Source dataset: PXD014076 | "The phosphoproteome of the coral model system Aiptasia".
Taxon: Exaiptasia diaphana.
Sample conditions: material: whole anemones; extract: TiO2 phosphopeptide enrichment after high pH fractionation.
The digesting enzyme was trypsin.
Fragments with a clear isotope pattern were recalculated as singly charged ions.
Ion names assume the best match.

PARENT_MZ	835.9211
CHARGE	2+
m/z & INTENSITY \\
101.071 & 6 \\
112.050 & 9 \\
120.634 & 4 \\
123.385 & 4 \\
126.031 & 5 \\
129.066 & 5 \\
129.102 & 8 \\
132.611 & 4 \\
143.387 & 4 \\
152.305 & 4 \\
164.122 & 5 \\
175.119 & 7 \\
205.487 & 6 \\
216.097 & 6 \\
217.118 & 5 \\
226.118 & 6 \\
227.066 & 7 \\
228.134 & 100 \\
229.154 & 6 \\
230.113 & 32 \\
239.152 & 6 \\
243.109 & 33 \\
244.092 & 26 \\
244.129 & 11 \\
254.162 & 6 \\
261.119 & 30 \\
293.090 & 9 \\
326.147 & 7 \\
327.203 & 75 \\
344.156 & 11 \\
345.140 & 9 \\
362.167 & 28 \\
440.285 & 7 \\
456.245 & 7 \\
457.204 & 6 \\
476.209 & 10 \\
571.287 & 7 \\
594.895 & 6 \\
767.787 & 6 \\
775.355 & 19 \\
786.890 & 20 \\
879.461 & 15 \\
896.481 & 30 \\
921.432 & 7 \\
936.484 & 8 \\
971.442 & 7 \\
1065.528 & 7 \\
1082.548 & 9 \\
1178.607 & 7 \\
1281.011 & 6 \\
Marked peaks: y2 = 261.119; y3 = 362.167; y4 = 476.209; y7 = 775.355; b2 = 228.134; b3 = 327.203; b4 = 440.285; b8 = 896.481; b10 = 1082.548; y2-H2O = 243.109; y2-NH3 = 244.092; y3-H2O = 344.156; y3-NH3 = 345.140; y5-H2O = 571.287; y9-NH3 = 971.442; b8-NH3 = 879.461; b9-NH3 = 936.484; b10-NH3 = 1065.528; b11-NH3 = 1178.607; int. NT = 216.097; int. TQ = 230.113; int. NVLE = 456.245; int. ENNV = 457.204; immonium Q = 101.071
Likeliest peptide: INVLENNVGELNTQN
Probability: 0.99
Lower-ranked matches: none
Mods: none; Formula: C69H115N21O27; Monoisotopic mass: 1669.8271 Da; Precursor error: +0.3 ppm; Taxon: Exaiptasia diaphana; Specificity: one end was not made by the enzyme; Order taken from the database: I1-N2, E5-V8, G9-E10, Q14-N15